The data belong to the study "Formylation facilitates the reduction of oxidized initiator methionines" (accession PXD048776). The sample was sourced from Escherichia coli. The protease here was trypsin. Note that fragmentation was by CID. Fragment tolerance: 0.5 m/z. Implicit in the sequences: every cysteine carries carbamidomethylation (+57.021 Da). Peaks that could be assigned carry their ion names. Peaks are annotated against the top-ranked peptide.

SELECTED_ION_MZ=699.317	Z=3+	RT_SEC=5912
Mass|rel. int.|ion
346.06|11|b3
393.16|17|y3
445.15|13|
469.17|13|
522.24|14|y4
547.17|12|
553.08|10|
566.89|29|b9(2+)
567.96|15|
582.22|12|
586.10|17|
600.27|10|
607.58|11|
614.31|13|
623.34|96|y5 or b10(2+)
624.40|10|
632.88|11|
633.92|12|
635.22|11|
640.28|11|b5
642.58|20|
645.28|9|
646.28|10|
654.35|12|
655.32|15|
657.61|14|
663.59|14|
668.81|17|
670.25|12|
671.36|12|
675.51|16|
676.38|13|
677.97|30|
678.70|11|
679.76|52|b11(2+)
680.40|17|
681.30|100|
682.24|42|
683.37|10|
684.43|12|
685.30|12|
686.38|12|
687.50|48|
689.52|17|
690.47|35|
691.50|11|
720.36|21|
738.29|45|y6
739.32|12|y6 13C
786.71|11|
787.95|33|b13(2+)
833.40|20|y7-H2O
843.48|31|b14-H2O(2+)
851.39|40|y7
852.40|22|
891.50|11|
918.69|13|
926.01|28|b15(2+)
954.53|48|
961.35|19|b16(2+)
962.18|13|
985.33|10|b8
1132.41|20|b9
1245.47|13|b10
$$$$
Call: M[+15.9949]TPFM[+15.9949]TEDFLLDTEFAR
Confidence in the match: 99%
Modified residues: oxidation on M1 and oxidation on M5
Chemical formula: C93H138N20O31S2
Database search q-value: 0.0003
Source protein: Uronate isomerase (uxaC, Q8XAI7)
Location: 1-17
Species: Escherichia coli
Stretches of unproven order: M1-P3, F4-M5, T6-D8, D12-T13